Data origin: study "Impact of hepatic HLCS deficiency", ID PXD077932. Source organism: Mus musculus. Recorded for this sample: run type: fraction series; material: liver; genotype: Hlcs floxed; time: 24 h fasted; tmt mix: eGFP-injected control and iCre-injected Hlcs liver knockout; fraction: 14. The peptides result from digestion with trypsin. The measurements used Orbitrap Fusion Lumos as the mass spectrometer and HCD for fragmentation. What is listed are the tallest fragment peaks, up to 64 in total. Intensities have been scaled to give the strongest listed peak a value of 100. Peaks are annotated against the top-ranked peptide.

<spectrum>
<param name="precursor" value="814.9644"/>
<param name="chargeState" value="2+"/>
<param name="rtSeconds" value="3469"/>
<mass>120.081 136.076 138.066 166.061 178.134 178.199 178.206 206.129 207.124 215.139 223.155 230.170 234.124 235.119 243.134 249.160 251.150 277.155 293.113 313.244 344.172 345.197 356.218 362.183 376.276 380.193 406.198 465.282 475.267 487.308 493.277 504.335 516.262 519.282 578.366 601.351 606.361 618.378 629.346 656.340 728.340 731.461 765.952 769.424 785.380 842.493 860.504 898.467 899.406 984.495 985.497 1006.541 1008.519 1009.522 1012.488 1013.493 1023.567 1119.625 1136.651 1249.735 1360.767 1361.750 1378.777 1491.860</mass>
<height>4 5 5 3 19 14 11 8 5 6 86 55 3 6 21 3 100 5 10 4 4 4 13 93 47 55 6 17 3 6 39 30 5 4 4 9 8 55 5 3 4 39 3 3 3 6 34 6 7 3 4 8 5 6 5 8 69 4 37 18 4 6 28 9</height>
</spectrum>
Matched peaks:
y1	376.28
y2	504.34
y3	618.38
y4	731.46
y5	860.50
y6	1023.57
y7	1136.65
y8	1249.74
y9	1378.78
y10	1491.86
b2	251.15
b3	380.19
b4	493.28
b5	606.36
b6	769.42
b7	898.47
y2-NH3	487.31
y3-NH3	601.35
y5-H2O	842.49
y6-NH3	1006.54
y7-NH3	1119.63
y9-H2O	1360.77
y9-NH3	1361.75
b3-H2O	362.18
b4-H2O	475.27
a2	223.16
a4	465.28
a5	578.37
internal-LE-CO	215.14
internal-LE	243.13
internal-IY-CO	249.16
internal-IY	277.16
internal-YE	293.11
internal-LEI	356.22
internal-IYE	406.20
internal-EIIY	519.28
immonium Y	136.08
whole tag	230.17
Sequence: HLEIIYEINQK[TMT6plex]
Confidence: 99%
Also possible: -
Modified residues: a TMT 6/10/11-plex tag on K11 | Elemental formula: C72[13C]4H122N17[15N]O21 | Theoretical neutral mass: 1627.9136 Da | Precursor mass error: +0.4 ppm | Source protein: Glycogen phosphorylase, liver form (Pygl, Q9ET01) | Location: 400-410 | Observed mass: 1627.914 Da